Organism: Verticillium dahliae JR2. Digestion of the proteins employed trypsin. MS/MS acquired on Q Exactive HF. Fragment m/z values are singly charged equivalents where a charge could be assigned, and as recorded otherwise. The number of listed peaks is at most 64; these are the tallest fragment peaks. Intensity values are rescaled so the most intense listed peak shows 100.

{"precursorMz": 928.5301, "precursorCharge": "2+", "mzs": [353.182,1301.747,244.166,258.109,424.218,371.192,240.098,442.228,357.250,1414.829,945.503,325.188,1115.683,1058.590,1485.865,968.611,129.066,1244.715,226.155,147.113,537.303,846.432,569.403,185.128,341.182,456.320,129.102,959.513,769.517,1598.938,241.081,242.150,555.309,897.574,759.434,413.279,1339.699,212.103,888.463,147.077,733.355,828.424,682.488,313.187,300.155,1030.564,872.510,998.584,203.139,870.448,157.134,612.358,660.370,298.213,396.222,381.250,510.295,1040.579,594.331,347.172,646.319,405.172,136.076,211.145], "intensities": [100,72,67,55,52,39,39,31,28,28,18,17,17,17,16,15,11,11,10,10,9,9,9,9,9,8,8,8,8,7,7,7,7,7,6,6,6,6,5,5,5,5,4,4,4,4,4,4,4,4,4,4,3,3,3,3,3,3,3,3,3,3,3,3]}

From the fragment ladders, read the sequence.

The precursor m/z of 928.5301 at charge 2+ translates to a neutral mass of 1855.046 Da.

y ladder, starting at 19.018 for water plus a proton, read from the C-terminus:
y1 147.113: +128.095 = K
y2 244.166: +97.053 = P
y3 357.250: +113.084 = L/I
y4 456.320: +99.070 = V
y5 569.403: +113.083 = L/I
y6 682.488: +113.085 = L/I
y7 769.517: +87.029 = S
y8 897.574: +128.057 = Q
y9 968.611: +71.037 = A
y10 1115.683: +147.072 = F
y11 1244.715: +129.032 = E
y12 1301.747: +57.032 = G
y13 1414.829: +113.082 = L/I
y14 1485.865: +71.036 = A
y15 1598.938: +113.073 = L/I
MH+ - last y ion: 257.11 = possibly A + W, or E + Q (order not shown)

b series read N-terminus first; origin at a proton (1.007):
b2 258.109: +257.102 = possibly A + W, or C(+57.02) + P, or E + Q (order not shown)
b3 371.192: +113.083 = L/I
b4 442.228: +71.036 = A
b5 555.309: +113.081 = L/I

Together the steps give [257.102]LALGEFAQSLLVLPK, with each open stretch written as its mass. Any L could be I.

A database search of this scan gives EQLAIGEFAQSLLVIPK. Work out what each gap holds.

- EQ: calculated 257.101, observed 257.102
Whole peptide: calculated 1855.046 Da, measured 1855.046.

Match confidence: 99%
Fragment annotation: 129.102 = y1-H2O, 147.113 = y1, 157.134 = internal LA-CO, 185.128 = internal LA, 211.145 = internal IP, 226.155 = y2-H2O, 240.098 = b2-H2O, 241.081 = b2-NH3, 242.150 = internal QL, 244.166 = y2, 258.109 = b2, 298.213 = internal LAI, 300.155 = internal IGE, 313.187 = internal QLA, 347.172 = internal FAQ, 353.182 = b3-H2O, 357.250 = y3, 371.192 = b3, 424.218 = b4-H2O, 442.228 = b4, 456.320 = y4, 537.303 = b5-H2O, 555.309 = b5, 569.403 = y5, 594.331 = b6-H2O, 682.488 = y6, 769.517 = y7, 897.574 = y8, 968.611 = y9, 1115.683 = y10, 1244.715 = y11, 1301.747 = y12, 1414.829 = y13, 1485.865 = y14, 1598.938 = y15